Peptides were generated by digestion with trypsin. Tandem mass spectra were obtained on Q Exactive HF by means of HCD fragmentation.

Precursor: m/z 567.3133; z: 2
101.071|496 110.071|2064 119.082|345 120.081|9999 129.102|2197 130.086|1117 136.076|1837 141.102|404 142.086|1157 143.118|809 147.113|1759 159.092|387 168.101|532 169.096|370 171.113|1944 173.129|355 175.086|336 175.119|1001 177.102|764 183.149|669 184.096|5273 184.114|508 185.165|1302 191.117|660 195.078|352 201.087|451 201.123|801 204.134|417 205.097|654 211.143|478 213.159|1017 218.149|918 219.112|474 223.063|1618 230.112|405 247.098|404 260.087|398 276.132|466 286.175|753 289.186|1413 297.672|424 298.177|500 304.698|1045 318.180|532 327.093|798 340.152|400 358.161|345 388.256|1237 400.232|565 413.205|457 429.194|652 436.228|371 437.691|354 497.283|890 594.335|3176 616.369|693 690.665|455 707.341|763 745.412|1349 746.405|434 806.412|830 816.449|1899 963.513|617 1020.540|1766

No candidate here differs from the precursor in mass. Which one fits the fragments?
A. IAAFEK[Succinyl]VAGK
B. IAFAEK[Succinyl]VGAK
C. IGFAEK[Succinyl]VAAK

C, which is IGFAEK[Succinyl]VAAK.

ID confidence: 0.99
Fragment assignments: imm F at 120.081 | y1-H2O at 129.102 | b2 at 171.113 | y7 at 816.449 | y9 at 1020.540 | y1 at 147.113 | y3 at 289.186 | y6 at 745.412 | y4 at 388.256 | y1-NH3 at 130.086 | y2 at 218.149 | a2 at 143.118 | y2-NH3 at 201.123 | y5 at 616.369 | int AEK[Succinyl] at 429.194 | y8 at 963.513 | b3 at 318.180 | int GFA at 276.132